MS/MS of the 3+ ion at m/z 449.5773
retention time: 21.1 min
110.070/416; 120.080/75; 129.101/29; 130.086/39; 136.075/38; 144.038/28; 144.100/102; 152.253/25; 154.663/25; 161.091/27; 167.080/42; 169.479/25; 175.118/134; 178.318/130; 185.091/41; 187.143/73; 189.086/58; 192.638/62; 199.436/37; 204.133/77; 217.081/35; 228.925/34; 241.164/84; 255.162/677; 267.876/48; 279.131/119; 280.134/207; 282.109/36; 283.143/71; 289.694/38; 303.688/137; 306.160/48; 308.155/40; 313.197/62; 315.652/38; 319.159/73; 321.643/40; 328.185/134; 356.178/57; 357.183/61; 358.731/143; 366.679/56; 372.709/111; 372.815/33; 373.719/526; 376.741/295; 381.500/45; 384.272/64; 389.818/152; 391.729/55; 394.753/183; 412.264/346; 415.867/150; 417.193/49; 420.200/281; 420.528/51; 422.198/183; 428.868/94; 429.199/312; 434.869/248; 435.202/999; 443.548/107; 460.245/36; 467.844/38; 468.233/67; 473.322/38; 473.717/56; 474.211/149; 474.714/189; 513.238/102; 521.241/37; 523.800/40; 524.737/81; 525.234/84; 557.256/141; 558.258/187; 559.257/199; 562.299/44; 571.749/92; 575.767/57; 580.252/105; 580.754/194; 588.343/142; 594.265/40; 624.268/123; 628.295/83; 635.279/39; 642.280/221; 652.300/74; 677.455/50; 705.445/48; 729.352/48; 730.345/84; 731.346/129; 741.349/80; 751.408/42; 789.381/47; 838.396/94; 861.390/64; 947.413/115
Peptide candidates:
1) GRVVPPVEGHN(deam)GK (confident, 98%)
PTMs: deamidation on N11; Elemental formula: C58H95N19O18; Error: -0.1 ppm; Backbone bonds with an ion: 8 of 12; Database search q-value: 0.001; Precursor neutral mass: 1345.710 Da; Order taken from the database: G1-V3, G9-H10, G12-K13
Identified fragments:
y2	204.133
y3	319.159
y5	513.238
y6	642.280
y6(2+)	321.643
y7	741.349
y8	838.396
y9(2+)	468.233
b3	313.197
b4	412.264
b5(2+)	255.162
b6(2+)	303.688
y1-18	129.101
y1-17	130.086
y6-18	624.268
a4	384.272
int. PVEGHN(deam)	635.279
immonium H	110.070

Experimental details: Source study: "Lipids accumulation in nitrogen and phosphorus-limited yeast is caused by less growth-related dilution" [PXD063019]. Organisms in this study: Yarrowia lipolytica and Rhodotorula toruloides. The sample was digested using trypsin. Fragmentation type: HCD.